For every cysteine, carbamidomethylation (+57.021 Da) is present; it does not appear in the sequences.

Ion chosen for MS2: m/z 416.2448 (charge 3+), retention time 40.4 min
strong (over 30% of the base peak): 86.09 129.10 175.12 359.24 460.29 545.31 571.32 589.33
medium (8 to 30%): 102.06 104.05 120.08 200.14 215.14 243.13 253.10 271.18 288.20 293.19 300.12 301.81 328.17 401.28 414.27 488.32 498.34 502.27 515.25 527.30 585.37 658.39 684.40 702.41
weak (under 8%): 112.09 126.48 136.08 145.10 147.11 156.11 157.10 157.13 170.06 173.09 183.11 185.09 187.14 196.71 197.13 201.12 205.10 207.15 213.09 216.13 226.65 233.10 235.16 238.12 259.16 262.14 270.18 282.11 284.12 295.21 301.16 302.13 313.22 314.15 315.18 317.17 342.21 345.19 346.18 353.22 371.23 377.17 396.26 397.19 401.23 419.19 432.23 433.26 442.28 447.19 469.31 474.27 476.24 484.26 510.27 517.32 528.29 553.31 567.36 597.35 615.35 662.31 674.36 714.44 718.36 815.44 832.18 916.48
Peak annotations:
589.33: y5+
86.09: L/I immonium
460.29: y4+
571.32: y5-H2O+
545.31: b5+
175.12: y1+
359.24: y3+
288.20: y2+
102.06: E immonium
104.05: M immonium
215.14: internal-LT
658.39: b6+
527.30: b5-H2O+
414.27: b4+
271.18: y2-NH3+
200.14: b2+
243.13: internal-IE
684.40: y6-H2O+
702.41: y6+
328.17: internal-LTM-H2O
474.27: internal-KLTM
173.09: internal-TA
815.44: y7-H2O+
233.10: internal-TM
205.10: internal-TM-CO
187.14: internal-LT-CO
346.18: internal-LTM
145.10: internal-TA-CO
295.21: b3-H2O+
396.26: b4-H2O+
284.12: internal-ETA-H2O
313.22: b3+
517.32: a5+
342.21: y3-NH3+
302.13: internal-ETA
442.28: y4-H2O+
112.09: R-NH3 immonium
183.11: b2-NH3+
Candidate sequences:
  AKLTMIETALR, almost certain, 99%
Monoisotopic mass: 1245.7115 Da; Intensity explained: 62%; Protein: NADP-dependent oxidoreductase domain-containing protein (SMACR_09251, A0A8S8ZJJ8); Organism: Sordaria macrospora; Observed mass: 1245.713 Da

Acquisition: The sample material stems from Sordaria macrospora. Proteogenomics study refining the genome annotation of the model fungus Sordaria macrospora by combining database searches, six-frame translation and de novo peptide sequencing. Wild-type mycelium was grown in different media (BMM, CM, SWG) and for different times (2 to 7 days) to cover developmental and physiological states, including detection of A-to-I RNA editing events. Recorded for this sample: strain: R19027 (wild type); genotype: wild type; genome: PRJNA391581; material: mycelium; time: 7 days; medium: BMM liquid medium; method: trypsin digestion, pH 8. Protein digestion was performed with trypsin.